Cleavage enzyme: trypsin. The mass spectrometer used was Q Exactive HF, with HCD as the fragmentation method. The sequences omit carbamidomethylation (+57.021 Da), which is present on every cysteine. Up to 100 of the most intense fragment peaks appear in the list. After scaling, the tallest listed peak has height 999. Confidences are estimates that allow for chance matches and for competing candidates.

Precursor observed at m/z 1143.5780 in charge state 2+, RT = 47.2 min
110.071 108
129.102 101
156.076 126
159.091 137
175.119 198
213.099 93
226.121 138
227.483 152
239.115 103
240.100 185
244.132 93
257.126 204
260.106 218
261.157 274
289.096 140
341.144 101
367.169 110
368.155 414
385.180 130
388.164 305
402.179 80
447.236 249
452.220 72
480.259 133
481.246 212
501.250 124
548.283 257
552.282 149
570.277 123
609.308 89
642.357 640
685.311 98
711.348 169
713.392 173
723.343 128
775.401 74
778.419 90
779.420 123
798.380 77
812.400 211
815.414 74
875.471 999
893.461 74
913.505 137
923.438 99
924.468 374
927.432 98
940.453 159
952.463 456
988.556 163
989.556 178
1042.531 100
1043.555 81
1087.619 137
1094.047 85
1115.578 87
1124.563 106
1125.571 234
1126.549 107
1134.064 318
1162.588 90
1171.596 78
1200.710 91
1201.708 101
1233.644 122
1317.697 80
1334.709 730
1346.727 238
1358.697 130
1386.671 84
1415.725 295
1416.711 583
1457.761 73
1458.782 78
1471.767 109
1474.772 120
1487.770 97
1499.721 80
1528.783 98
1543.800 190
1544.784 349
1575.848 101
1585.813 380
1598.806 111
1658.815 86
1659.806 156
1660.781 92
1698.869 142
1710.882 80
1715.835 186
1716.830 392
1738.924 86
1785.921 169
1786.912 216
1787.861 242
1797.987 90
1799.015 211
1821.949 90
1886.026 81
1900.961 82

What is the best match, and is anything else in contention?
VCQLSLGGHPLAIQTYTWNK [strong, 90%]

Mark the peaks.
{"imm. H": 110.071, "y1-H2O": 129.102, "imm. W": 159.091, "y2-NH3": 244.132, "b2": 260.106, "y2": 261.157, "b3": 388.164, "CQL internal": 402.179, "y3": 447.236, "b4": 501.250, "y4": 548.283, "b5-H2O": 570.277, "y5": 711.348, "b15-H2O^2+": 779.420, "b8-NH3": 798.380, "y6": 812.400, "b8": 815.414, "y16^2+": 893.461, "y7-NH3": 923.438, "a9": 924.468, "y7": 940.453, "b9": 952.463, "y19^2+": 1094.047, "y9": 1124.563, "b11": 1162.588, "b12": 1233.644, "y11-NH3": 1317.697, "y11": 1334.709, "b13": 1346.727, "b14-NH3": 1457.761, "y12": 1471.767, "b14": 1474.772, "y13": 1528.783, "b15": 1575.848, "y14": 1585.813, "y15": 1698.869, "b16": 1738.924, "y16": 1785.921, "y16 isotope": 1786.912, "b17-H2O": 1821.949}

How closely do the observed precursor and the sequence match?
We calculate m/z 1143.5886, so the error is -9.3 ppm.

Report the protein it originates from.
Uridylate-specific endoribonuclease (ENDOU, A6QLQ8), residues 374 to 393.

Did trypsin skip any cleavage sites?
The peptide contains none.